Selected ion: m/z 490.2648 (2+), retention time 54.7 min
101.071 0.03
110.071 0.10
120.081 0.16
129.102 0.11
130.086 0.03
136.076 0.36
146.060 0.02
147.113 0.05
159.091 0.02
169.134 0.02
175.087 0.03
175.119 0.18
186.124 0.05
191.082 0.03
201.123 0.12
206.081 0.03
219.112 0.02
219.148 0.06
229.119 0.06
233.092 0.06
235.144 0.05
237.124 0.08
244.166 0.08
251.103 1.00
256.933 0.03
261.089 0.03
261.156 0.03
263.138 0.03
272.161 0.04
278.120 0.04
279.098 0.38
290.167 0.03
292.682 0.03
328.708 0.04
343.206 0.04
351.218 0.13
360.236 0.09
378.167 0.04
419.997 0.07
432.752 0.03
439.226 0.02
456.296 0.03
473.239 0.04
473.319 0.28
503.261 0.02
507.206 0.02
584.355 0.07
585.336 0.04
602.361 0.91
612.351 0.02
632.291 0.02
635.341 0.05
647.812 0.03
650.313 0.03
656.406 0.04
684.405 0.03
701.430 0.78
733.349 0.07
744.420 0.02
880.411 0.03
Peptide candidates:
1. DYVELK[+57.0215]R, probability 90%
Precursor mass error: +1.6 ppm | Matched intensity: 74% | Bonds covered: 6 of 6 | Source protein: Prohibitin-2 (PHB2, P50085) | Residues: 264-270 | Organism: Saccharomyces cerevisiae | Residues whose order the peaks leave open: none
What each peak is:
136.076,Y immonium
175.119,y1
201.123,int. VE-28
229.119,int. VE
235.144,int. YV-28
251.103,a2
261.089,b2-18
263.138,int. YV
279.098,b2
292.682,y4-18^2+
343.206,y2-17
351.218,y5^2+
360.236,y2
378.167,b3
432.752,y6^2+
456.296,y3-17
473.319,y3
507.206,b4
584.355,y4-18
585.336,y4-17
602.361,y4
684.405,y5-17
701.430,y5

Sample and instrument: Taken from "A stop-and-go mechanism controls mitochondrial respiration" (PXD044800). The biological material was derived from Saccharomyces cerevisiae. Experimental condition: material: mitochondria. Protein digestion was performed with trypsin. Acquisition was done on Orbitrap Exploris 480.